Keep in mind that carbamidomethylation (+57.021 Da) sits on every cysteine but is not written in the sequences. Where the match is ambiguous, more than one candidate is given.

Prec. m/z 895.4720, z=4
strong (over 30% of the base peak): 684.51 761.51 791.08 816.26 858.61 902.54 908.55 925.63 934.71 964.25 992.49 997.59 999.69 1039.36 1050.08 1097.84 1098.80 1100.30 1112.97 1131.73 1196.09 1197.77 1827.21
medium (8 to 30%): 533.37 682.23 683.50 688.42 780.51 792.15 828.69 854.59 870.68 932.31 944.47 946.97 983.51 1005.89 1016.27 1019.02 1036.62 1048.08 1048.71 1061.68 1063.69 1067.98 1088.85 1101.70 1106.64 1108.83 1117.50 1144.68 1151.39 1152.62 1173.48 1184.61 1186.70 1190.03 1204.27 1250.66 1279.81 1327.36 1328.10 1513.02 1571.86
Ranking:
1) QTVNLQLQPYSLVTTLNSDLKYNALDLTNNGK, probability 0.90
Matched intensity: 25%; Bond coverage: 11 of 31; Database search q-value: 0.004; Organism: Homo sapiens; Observed mass: 3577.859 Da; Order not fixed by the main ion series: V3-Q6, L7-Q8, P9-Y10, S11-L12, L16-L25, D26-L27, T28-K32
Annotation: 533.37 y5 | 761.51 y7 | 946.97 y17++ | 997.59 y18++ | 1048.08 y19++ | 1097.84 y20++ | 1197.77 y22++ | 1328.10 y24++ | 1117.50 y30+++ | 1151.39 y31+++ | 684.51 b6 | 925.63 b8 | 1088.85 y20-H2O++ | 780.51 b7-NH3 | 908.55 b8-NH3

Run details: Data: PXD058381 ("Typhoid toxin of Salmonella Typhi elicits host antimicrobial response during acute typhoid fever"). Sample species: Homo sapiens. Sample conditions: material: blood plasma, immunodepleted of 14 abundant proteins. Digestion was done with trypsin. Spectra were acquired by CID fragmentation; the instrument was LTQ Orbitrap Elite. MS2 resolution: low (0.5 m/z tolerance).